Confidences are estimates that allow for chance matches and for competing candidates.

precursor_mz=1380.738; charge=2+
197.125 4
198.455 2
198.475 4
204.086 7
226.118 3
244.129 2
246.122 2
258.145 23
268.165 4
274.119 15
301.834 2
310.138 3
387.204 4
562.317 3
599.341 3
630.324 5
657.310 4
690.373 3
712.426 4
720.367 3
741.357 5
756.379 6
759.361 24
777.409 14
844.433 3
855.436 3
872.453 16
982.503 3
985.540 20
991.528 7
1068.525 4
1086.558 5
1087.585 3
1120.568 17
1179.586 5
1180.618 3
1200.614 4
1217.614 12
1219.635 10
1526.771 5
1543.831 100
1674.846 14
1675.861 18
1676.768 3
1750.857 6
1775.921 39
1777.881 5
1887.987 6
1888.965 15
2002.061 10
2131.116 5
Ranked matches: {"SWLDKELITMPQVVETLSQSQSIK": "90%"}
Mods: none
Monoisotopic mass: 2759.4415 Da
Share of listed intensity explained: 82%
Bonds covered: 14 of 23
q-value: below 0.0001
Taxon: Sordaria macrospora
Stretches of unproven order: S1-W2, D4-K5, P11-V13, T16-L17, S20-K24
Peak identities: 226.118 = internal PQ, 244.129 = internal DK, 246.122 = a2, 258.145 = internal KE, 274.119 = b2, 387.204 = b3, 562.317 = y5, 630.324 = b5, 690.373 = y6, 741.357 = b6-18, 759.361 = b6, 777.409 = y7, 855.436 = b7-17, 872.453 = b7, 985.540 = b8, 991.528 = y9, 1086.558 = b9, 1120.568 = y10, 1200.614 = b10-17, 1217.614 = b10, 1219.635 = y11, 1526.771 = y14-17, 1543.831 = y14, 1674.846 = y15, 1675.861 = y15 M+1, 1775.921 = y16, 1888.965 = y17, 2002.061 = y18, 2131.116 = y19

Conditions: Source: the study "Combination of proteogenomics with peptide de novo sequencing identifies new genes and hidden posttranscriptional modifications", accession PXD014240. Source organism: Sordaria macrospora. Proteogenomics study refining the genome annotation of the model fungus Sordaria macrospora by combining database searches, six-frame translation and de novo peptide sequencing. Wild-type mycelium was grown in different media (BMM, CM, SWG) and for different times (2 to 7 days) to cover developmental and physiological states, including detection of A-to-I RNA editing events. Experimental condition: strain: R19027 (wild type); genotype: wild type; genome: PRJNA391581; material: mycelium; time: 7 days; medium: BMM liquid medium; method: trypsin digestion, pH 8. The enzyme used for digestion was trypsin.